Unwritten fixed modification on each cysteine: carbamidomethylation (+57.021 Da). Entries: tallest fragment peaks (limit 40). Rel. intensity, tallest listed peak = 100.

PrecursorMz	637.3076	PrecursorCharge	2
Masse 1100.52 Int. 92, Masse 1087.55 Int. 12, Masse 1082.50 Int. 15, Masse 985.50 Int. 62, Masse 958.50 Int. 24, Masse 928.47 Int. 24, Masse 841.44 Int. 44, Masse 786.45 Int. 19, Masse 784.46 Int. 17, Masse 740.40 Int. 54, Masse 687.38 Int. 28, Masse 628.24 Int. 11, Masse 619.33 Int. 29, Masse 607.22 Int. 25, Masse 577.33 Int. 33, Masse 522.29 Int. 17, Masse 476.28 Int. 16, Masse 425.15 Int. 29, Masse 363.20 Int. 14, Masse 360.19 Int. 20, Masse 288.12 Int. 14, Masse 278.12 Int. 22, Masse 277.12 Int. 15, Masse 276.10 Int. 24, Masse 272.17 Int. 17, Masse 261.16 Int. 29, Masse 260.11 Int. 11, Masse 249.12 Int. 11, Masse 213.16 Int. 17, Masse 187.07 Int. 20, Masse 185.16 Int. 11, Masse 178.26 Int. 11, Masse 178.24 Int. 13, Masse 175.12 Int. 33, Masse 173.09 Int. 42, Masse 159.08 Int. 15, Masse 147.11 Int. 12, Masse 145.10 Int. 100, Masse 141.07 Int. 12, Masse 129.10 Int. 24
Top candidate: TADGSTYTLTSR via the M+1 peak (90%)
Elemental formula: C52H85N15O22
Monoisotopic mass: 1271.5994 Da
Bond coverage: 9 of 11
Residues whose order the peaks leave open: T1-A2, T10-S11
Marked peaks:
Masse 1100.52 Int. 92 (y10), Masse 1087.55 Int. 12 (?), Masse 1082.50 Int. 15 (?), Masse 985.50 Int. 62 (y9), Masse 958.50 Int. 24 (?), Masse 928.47 Int. 24 (y8), Masse 841.44 Int. 44 (y7), Masse 786.45 Int. 19 (?), Masse 784.46 Int. 17 (?), Masse 740.40 Int. 54 (y6), Masse 687.38 Int. 28 (?), Masse 628.24 Int. 11 (?), Masse 619.33 Int. 29 (?), Masse 607.22 Int. 25 (?), Masse 577.33 Int. 33 (y5), Masse 522.29 Int. 17 (?), Masse 476.28 Int. 16 (y4), Masse 425.15 Int. 29 (?), Masse 363.20 Int. 14 (y3), Masse 360.19 Int. 20 (?), Masse 288.12 Int. 14 (b3), Masse 278.12 Int. 22 (?), Masse 277.12 Int. 15 (?), Masse 276.10 Int. 24 (?), Masse 272.17 Int. 17 (?), Masse 261.16 Int. 29 (?), Masse 260.11 Int. 11 (?), Masse 249.12 Int. 11 (?), Masse 213.16 Int. 17 (?), Masse 187.07 Int. 20 (AD internal), Masse 185.16 Int. 11 (?), Masse 178.26 Int. 11 (?), Masse 178.24 Int. 13 (?), Masse 175.12 Int. 33 (y1), Masse 173.09 Int. 42 (b2), Masse 159.08 Int. 15 (AD-CO internal), Masse 147.11 Int. 12 (?), Masse 145.10 Int. 100 (a2), Masse 141.07 Int. 12 (?), Masse 129.10 Int. 24 (?)

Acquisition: The origin of the sample is Moorella thermoacetica ATCC 39073. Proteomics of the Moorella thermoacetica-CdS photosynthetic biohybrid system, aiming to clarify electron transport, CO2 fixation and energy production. Recorded for this sample: strain: ATCC 39073. enzyme=trypsin. The fragmentation method was HCD, and the measurements were made on Orbitrap Fusion Lumos.